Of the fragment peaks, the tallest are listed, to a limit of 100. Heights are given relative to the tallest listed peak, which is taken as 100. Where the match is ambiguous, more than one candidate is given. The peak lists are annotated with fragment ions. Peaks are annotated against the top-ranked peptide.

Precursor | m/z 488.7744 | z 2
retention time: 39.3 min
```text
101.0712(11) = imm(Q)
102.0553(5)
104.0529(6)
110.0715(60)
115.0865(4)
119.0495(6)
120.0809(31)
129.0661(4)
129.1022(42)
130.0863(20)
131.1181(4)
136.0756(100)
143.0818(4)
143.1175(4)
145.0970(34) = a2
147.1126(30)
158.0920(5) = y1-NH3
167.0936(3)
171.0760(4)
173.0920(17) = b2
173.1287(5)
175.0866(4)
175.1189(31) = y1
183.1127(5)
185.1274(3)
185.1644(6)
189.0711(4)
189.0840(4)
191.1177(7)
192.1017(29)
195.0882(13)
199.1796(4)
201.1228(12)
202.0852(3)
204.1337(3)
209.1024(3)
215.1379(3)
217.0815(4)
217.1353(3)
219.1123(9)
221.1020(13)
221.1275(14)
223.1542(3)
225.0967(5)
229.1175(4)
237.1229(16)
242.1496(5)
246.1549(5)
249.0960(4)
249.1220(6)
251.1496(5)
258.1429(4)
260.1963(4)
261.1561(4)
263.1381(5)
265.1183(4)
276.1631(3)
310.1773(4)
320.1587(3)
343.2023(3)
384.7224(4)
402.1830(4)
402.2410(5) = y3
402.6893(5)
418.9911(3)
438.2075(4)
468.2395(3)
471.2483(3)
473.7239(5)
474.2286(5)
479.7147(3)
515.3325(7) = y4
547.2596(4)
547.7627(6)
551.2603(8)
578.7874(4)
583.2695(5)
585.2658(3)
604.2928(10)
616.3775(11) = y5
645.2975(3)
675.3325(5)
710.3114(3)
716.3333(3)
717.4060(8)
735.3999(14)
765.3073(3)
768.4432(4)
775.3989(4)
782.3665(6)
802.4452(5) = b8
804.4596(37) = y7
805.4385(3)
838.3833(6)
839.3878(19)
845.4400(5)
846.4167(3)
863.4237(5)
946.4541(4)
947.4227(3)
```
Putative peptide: TASTTLQVR
Certainty: 99%
Precursor error: -0.7 ppm
Matched intensity: 18%
Organism: Mus musculus

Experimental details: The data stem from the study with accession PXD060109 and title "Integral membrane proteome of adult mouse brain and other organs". Sample origin: Mus musculus. Recorded for this sample: genotype: wild type; material: lung; extract: integral membrane fraction (carbonate-extracted); time: adult. Enzymatic digestion was performed using trypsin.